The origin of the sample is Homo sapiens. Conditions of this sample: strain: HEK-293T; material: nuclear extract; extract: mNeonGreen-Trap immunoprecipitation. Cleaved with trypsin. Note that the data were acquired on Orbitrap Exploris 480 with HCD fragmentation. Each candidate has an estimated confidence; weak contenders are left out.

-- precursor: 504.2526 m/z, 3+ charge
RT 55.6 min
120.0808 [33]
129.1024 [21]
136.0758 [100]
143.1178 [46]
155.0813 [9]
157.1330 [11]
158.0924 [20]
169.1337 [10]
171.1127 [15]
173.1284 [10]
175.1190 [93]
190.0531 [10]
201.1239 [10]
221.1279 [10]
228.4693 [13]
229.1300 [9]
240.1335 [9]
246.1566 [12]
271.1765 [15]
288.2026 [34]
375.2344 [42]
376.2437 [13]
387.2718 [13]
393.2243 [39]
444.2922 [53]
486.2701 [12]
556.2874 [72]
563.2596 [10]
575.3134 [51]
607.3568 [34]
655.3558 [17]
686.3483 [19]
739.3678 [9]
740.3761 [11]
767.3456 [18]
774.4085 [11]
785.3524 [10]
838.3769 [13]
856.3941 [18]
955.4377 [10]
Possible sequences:
1) EIGHGSFGAVYFAR: fairly confident
Monoisotopic mass: 1509.7365 Da; Matched intensity: 54%; Cleavages seen: 6 of 13; Measured neutral mass: 1509.736 Da; Order not shown by the fragments: E1-G8
Ions assigned:
120.0808 [33] [immonium F]
129.1024 [21] [?]
136.0758 [100] [immonium Y]
143.1178 [46] [int. IG-CO]
155.0813 [9] [?]
157.1330 [11] [?]
158.0924 [20] [y1-NH3+]
169.1337 [10] [?]
171.1127 [15] [int. IG]
173.1284 [10] [?]
175.1190 [93] [y1+]
190.0531 [10] [?]
201.1239 [10] [?]
221.1279 [10] [?]
228.4693 [13] [?]
229.1300 [9] [y2-NH3+]
240.1335 [9] [?]
246.1566 [12] [y2+]
271.1765 [15] [?]
288.2026 [34] [?]
375.2344 [42] [?]
376.2437 [13] [?]
387.2718 [13] [?]
393.2243 [39] [y3+]
444.2922 [53] [?]
486.2701 [12] [?]
556.2874 [72] [y4+]
563.2596 [10] [b6-H2O+]
575.3134 [51] [?]
607.3568 [34] [?]
655.3558 [17] [y5+]
686.3483 [19] [?]
739.3678 [9] [?]
740.3761 [11] [?]
767.3456 [18] [b8-H2O+]
774.4085 [11] [?]
785.3524 [10] [b8+]
838.3769 [13] [b9-H2O+]
856.3941 [18] [b9+]
955.4377 [10] [?]